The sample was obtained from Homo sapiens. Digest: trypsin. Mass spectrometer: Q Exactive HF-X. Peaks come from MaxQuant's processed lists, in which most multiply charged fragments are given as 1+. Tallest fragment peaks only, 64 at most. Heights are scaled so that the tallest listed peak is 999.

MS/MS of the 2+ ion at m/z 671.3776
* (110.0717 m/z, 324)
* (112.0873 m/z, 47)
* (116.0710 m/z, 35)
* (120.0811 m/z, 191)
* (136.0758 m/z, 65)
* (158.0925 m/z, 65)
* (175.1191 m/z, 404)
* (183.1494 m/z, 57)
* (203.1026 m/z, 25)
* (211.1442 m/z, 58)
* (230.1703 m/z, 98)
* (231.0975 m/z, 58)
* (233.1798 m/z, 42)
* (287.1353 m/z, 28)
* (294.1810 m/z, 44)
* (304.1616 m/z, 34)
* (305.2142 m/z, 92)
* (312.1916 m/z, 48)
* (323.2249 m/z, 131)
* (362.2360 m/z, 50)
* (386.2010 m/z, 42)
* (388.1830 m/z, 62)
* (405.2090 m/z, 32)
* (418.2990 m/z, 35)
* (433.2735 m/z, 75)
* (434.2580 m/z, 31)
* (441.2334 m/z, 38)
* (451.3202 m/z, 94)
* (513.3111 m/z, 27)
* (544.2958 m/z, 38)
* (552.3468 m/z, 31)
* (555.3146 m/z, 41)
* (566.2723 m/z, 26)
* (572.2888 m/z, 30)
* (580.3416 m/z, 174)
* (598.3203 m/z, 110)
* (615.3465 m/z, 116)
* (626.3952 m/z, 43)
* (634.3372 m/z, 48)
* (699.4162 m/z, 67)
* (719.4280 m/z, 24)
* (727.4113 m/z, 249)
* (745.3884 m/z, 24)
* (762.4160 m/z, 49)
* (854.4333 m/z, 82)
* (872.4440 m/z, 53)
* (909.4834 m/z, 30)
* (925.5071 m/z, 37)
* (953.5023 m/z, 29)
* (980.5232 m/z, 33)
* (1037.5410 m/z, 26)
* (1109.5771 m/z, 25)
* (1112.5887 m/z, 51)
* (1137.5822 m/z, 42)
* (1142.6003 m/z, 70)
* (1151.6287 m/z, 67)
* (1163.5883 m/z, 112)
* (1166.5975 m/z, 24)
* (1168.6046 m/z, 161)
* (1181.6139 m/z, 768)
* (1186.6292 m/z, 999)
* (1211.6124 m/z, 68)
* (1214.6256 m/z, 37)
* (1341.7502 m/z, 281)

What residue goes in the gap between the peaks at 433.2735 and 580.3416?
For a gap of 147.0681, the match is phenylalanine (F), with residue mass 147.0684.

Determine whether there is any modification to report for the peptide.
Modified: yes (a TMTpro tag on the N-terminus).

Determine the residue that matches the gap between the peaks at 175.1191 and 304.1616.
The gap amounts to 129.0425; the matching residue is glutamate (E) at residue mass 129.0426.

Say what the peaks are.
175.12 y1 +R, 304.16 y2 +E, 405.21 y3 +T, 615.35 y5 +PL, 762.42 y6 +F, 909.48 y7 +F, 980.52 y8 +A, 362.24 b1 +[TMTpro]-G, 433.27 b2 +A, 580.34 b3 +F, 727.41 b4 +F, 158.09 y1-17, 287.14 y2-17, 388.18 y3-17, 598.32 y5-17, 745.39 y6-17, 552.35 a3, 699.42 a4, 1341.75 prec, 294.18 int. PLT-18, 312.19 int. PLT, 441.23 int. PLTE, 112.09 immonium R-17, 120.08 immonium F, 305.21 whole tag

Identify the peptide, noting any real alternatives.
[TMTpro]-GAFFPLTER [99%]

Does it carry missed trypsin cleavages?
Missed sites: 0.

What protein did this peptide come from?
Phospholipid transfer protein (PLTP, P55058), residues 236 to 244.